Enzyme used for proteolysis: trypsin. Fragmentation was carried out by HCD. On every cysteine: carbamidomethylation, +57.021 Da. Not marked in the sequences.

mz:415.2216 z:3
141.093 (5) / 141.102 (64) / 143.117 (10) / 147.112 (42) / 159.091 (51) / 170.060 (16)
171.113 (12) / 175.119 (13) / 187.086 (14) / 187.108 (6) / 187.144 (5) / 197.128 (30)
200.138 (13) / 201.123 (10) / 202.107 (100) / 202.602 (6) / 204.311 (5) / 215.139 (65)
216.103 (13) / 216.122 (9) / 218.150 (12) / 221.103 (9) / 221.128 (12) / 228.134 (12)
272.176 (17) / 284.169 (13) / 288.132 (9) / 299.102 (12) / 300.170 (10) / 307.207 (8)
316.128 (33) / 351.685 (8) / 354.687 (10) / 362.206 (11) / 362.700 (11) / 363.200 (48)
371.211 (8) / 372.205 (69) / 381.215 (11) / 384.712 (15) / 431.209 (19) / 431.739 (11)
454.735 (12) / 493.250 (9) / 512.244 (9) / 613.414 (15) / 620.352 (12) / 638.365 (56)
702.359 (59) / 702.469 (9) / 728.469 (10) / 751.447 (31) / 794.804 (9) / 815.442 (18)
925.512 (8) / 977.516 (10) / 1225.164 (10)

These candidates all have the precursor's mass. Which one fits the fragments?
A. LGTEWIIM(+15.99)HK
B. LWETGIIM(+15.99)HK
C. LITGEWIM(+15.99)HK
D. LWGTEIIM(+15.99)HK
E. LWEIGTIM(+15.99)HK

Answer: E
Matched ions (b and y): 4 for A, 5 for B, 3 for C, 4 for D and 7 for E.

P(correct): 99%
Matched peaks:
147.112	y1
159.091	immonium W
272.176	a2
284.169	y2
300.170	b2
351.685	y6^2
431.209	y3
702.359	y6
751.447	y7-CH4SO
815.442	y7